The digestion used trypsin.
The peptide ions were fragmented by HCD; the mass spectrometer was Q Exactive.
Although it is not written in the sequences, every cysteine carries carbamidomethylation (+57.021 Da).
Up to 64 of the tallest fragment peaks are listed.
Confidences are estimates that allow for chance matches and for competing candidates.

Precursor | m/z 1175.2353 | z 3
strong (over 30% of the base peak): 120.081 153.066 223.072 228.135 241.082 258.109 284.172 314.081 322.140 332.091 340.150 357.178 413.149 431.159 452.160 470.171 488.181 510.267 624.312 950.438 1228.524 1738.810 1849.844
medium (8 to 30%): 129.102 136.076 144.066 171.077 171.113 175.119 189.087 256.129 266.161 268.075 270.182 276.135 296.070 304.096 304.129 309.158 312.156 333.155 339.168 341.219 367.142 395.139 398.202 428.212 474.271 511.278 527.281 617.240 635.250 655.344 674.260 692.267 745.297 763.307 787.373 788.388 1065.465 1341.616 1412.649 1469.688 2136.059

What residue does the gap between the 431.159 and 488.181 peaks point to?
gap=57.022; residue=glycine (G); residue mass=57.021

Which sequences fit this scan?
[+42.0106]-ECVGFGAVQEVAVGLVQPASAALYDYYNPEHK, probability 90%

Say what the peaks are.
120.08	imm. F
129.10	y1-H2O
136.08	imm. Y
144.07	a1
171.11	int. AV
228.14	int. VQ
256.13	int. PAS
258.11	int. QE
266.16	y2-H2O
270.18	int. VAV
276.14	int. FGA
284.17	y2
304.10	a2
314.08	b2-H2O
332.09	b2
333.16	int. GFGA
339.17	int. VQE-H2O
341.22	int. LVQ
357.18	int. VQE
398.20	int. PASAA
413.15	b3-H2O
428.21	int. AVQE
431.16	b3
470.17	b4-H2O
488.18	b4
510.27	y4
617.24	b5-H2O
624.31	y5
635.25	b5
674.26	b6-H2O
692.27	b6
745.30	b7-H2O
763.31	b7
787.37	y6
950.44	y7
1065.47	y8
1228.52	y9
1341.62	y10
1412.65	y11
1738.81	y15
1849.84	y16-NH3
2136.06	y19

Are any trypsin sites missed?
No site was missed.

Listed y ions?
y2, y4, y5, y6, y7, y8, y9, y10, y11, y15 and y19.

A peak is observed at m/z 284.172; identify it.
At m/z 284.172: y2, corresponding to the last 2 residues (HK), charge 1+.